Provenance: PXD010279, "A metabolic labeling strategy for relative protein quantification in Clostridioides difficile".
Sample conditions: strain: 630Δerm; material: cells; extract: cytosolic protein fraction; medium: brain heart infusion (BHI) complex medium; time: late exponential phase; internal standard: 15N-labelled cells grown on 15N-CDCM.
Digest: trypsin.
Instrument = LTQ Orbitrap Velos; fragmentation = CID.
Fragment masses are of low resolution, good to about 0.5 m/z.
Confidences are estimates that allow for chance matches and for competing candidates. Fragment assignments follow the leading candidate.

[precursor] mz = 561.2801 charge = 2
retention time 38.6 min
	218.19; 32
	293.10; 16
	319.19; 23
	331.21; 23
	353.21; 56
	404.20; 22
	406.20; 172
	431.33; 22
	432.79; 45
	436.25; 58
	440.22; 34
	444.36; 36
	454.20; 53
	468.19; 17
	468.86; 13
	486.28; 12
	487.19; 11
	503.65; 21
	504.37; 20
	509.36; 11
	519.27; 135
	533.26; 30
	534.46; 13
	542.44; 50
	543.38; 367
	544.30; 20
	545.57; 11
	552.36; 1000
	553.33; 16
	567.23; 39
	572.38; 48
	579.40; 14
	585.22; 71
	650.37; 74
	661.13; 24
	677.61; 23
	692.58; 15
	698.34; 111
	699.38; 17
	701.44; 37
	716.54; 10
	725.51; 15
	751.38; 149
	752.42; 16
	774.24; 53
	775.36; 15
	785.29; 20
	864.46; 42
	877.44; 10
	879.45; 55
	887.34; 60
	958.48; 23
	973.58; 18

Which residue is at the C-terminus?
Residue: lysine (K).

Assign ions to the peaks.
319.19	y3
406.20	y4
519.27	y5
650.37	y6
751.38	y7
879.45	y8
440.22	y8(2+)
353.21	b3-H2O
454.20	b4-H2O
585.22	b5-H2O
698.34	b6-H2O
958.48	b9-NH3
444.36	a4
552.36	parent-H2O(2+)
752.42	y7+i

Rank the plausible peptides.
ELQTMISGDK, firm

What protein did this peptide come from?
ABC-type transport system, sugar-family extracellular solute-binding protein (CD630_25500, Q182N7), residues 397 to 406.